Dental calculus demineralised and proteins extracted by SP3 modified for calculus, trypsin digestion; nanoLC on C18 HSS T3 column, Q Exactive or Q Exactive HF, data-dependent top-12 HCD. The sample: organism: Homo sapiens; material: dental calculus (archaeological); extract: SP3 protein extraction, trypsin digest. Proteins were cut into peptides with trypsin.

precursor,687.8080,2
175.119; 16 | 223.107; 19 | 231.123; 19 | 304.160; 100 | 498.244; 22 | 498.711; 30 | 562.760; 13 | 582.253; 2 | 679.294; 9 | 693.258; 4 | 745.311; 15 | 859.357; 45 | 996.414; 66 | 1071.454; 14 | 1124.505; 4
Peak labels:
mz,ion
175.119,y1
304.160,y2
582.253,y4
745.311,y5
859.357,y6
996.414,y7
498.711,y7++
1124.505,y8
562.760,y8++
1071.454,b8
498.244,b4-H2O
223.107,a2
679.294,precursor-NH3++
Match: SYKHNYYDER (99%)
Cleavages seen: 7 of 9
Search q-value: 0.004
Order not shown by the fragments: S1-Y2, Y7-D8